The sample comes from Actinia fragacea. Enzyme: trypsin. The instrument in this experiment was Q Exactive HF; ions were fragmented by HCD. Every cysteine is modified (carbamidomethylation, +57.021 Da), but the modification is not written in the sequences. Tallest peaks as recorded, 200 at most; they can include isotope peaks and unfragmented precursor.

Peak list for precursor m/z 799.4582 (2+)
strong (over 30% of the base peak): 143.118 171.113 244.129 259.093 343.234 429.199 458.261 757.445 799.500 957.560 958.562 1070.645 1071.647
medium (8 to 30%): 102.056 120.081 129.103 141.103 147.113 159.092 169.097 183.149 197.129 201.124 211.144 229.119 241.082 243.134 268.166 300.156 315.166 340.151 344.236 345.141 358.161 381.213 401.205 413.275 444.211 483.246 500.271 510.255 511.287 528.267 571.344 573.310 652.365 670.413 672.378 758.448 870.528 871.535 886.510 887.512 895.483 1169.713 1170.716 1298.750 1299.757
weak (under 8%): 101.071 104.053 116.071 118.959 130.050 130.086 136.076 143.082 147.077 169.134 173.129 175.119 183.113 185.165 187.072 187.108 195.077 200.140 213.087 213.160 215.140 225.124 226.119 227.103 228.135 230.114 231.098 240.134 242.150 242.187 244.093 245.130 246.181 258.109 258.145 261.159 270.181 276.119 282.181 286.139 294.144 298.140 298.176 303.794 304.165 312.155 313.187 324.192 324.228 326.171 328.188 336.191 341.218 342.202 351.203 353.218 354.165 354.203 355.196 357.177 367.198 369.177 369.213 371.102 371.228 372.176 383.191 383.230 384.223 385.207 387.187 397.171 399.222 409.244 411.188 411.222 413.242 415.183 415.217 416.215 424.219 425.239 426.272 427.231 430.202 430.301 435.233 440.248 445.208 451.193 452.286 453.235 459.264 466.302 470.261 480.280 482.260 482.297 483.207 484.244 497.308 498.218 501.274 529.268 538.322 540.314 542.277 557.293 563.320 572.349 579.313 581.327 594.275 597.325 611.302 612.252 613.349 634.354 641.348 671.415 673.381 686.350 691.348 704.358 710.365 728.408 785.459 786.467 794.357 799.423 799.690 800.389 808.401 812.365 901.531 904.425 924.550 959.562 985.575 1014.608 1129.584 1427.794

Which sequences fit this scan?
GLEEVISISVLDPVK
Confidence: confident, 99%
Could also be: none close

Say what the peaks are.
| m/z | ion |
|---|---|
| 102.056 | imm. E |
| 129.103 | y1-H2O |
| 130.086 | y1-NH3 |
| 143.118 | a2 |
| 147.113 | y1 |
| 169.097 | internal SV-H2O |
| 169.134 | internal PV-CO |
| 171.113 | b2 |
| 173.129 | internal IS-CO |
| 183.113 | internal IS-H2O |
| 185.165 | internal VI-CO |
| 187.108 | internal SV |
| 197.129 | internal PV |
| 201.124 | internal IS |
| 213.087 | internal DP |
| 213.160 | internal VI |
| 215.140 | internal LE-CO |
| 225.124 | internal LE-H2O |
| 229.119 | internal EV |
| 231.098 | internal EE-CO |
| 241.082 | internal EE-H2O |
| 243.134 | internal LE |
| 246.181 | y2 |
| 259.093 | internal EE |
| 300.156 | b3 |
| 312.155 | internal DPV |
| 324.192 | internal EVI-H2O |
| 326.171 | internal LDP |
| 328.188 | internal VLD |
| 340.151 | internal EEV-H2O |
| 342.202 | internal EVI |
| 343.234 | y3 |
| 344.236 | y3 iso1 |
| 354.165 | internal LEE-H2O |
| 358.161 | internal EEV |
| 372.176 | internal LEE |
| 401.205 | a4 |
| 411.188 | b4-H2O |
| 413.275 | internal VISI |
| 415.217 | internal SVLD |
| 425.239 | internal VLDP |
| 429.199 | b4 |
| 430.202 | b4 iso1 |
| 440.248 | y4-H2O |
| 458.261 | y4 |
| 459.264 | y4 iso1 |
| 500.271 | a5 |
| 501.274 | a5 iso1 |
| 510.255 | b5-H2O |
| 528.267 | b5 |
| 529.268 | b5 iso1 |
| 571.344 | y5 |
| 572.349 | y5 iso1 |
| 641.348 | b6 |
| 670.413 | y6 |
| 671.415 | y6 iso1 |
| 710.365 | b7-H2O |
| 757.445 | y7 |
| 758.448 | y7 iso1 |
| 870.528 | y8 |
| 871.535 | y8 iso1 |
| 957.560 | y9 |
| 958.562 | y9 iso1 |
| 959.562 | y9 iso2 |
| 1070.645 | y10 |
| 1071.647 | y10 iso1 |
| 1169.713 | y11 |
| 1170.716 | y11 iso1 |
| 1298.750 | y12 |
| 1299.757 | y12 iso1 |
| 1427.794 | y13 |